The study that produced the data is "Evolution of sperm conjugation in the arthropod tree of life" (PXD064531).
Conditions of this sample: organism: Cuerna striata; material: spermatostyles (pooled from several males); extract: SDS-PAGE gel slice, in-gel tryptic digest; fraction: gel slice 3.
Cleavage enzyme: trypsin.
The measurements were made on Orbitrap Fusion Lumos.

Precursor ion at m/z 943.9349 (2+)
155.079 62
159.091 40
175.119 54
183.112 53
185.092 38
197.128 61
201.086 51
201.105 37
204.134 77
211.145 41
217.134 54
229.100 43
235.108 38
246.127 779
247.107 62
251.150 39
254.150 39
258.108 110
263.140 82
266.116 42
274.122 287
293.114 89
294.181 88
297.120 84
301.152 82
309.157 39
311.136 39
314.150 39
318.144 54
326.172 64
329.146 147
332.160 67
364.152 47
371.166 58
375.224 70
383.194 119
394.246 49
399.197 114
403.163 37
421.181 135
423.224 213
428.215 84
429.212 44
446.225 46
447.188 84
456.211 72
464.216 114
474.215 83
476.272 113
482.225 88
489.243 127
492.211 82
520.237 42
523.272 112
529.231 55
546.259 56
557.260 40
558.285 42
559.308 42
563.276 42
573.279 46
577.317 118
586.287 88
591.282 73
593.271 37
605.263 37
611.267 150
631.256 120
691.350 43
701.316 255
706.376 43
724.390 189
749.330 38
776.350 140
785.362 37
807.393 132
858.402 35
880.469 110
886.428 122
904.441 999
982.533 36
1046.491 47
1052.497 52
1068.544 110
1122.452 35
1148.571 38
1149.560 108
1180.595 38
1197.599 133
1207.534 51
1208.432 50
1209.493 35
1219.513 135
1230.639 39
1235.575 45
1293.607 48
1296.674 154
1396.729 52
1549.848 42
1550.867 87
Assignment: C[Carbamidomethyl]IFSSGSPFPPVEYN[Deamidated]GK 0.75
Precursor neutral mass: 1885.855 Da
Ions assigned: 204.134: y2; 246.127: a2; 274.122: b2; 294.181: internal-PPV; 301.152: y3-H2O; 314.150: internal-SPF-H2O; 326.172: internal-PVE; 329.146: internal-SGSP; 332.160: internal-SPF; 423.224: internal-PPVE; 429.212: internal-SPFP; 464.216: y4-H2O; 482.225: y4; 586.287: internal-PPVEY; 611.267: y5; 701.316: internal-PPVEYN[Deamidated]; 807.393: y7; 886.428: y8-H2O; 904.441: y8; 1148.571: y10